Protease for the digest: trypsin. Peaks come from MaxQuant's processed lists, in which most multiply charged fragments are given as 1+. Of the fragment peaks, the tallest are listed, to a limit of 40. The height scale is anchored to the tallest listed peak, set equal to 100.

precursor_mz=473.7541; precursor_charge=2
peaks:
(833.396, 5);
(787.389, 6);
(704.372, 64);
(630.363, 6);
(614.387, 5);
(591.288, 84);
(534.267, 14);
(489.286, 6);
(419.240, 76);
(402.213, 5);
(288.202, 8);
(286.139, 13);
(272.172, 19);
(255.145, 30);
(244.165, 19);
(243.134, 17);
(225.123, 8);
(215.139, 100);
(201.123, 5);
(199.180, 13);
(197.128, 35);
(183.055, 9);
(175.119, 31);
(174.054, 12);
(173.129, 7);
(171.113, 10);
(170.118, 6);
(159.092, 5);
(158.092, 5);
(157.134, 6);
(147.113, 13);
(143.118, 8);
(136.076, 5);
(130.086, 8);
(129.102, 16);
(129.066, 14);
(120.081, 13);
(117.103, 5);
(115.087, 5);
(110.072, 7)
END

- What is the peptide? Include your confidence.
  EILGDFPR
Confidence in the match: confident
Not ruled out: none

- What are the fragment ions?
  y1 +R = 175.119, y2 +P = 272.172, y3 +F = 419.240, y4 +D = 534.267, y5 +G = 591.288, y6 +L = 704.372, b2 +EI = 243.134, y1-NH3 = 158.092, y2-NH3 = 255.145, y3-NH3 = 402.213, b2-H2O = 225.123, a2 = 215.139, int. LG-CO = 143.118, int. LG = 171.113, int. LGD = 286.139, immonium F = 120.081

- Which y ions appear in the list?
  y1, y2, y3, y4, y5 and y6.

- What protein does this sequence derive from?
  Protein suppressor of sable isoform X1 (LOC118268722, A0A9R0D3Z5, Spodoptera frugiperda), residues 332 to 339; the same sequence is also encoded elsewhere (other genes: 2).

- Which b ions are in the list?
  b2.